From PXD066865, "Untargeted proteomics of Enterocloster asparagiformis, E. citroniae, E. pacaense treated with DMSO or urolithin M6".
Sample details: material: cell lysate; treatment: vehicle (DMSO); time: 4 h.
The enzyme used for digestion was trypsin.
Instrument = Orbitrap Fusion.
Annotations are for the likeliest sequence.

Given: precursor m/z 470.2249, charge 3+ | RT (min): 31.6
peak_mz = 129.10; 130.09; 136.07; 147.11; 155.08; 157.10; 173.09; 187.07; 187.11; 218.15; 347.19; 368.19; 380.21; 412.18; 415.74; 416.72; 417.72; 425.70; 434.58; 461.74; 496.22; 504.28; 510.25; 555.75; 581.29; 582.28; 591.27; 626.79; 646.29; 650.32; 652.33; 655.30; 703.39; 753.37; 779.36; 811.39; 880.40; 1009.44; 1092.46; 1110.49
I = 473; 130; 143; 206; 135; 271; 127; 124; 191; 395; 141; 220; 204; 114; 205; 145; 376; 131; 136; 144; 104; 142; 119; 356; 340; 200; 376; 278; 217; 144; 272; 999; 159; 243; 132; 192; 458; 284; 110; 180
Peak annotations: {"147.11": "y_1", "218.15": "y_2", "347.19": "y_3", "880.40": "y_7", "1009.44": "y_8", "1110.49": "y_9", "555.75": "y_9++", "591.27": "y_10++", "626.79": "y_11++", "655.30": "y_12++", "157.10": "b_2", "130.09": "y_1-NH3", "496.22": "y_8-H2O++", "646.29": "y_12-H2O++", "129.10": "a_2", "155.08": "AT-H2O internal", "173.09": "AT internal"}
Best hit: VGAATET(+27.99)EM(+15.99)KEAK
Est. probability: 0.45
Could also be: VGAATETEM(+15.99)K(+27.99)EAK (confidence 0.05); something unlisted (confidence 0.50)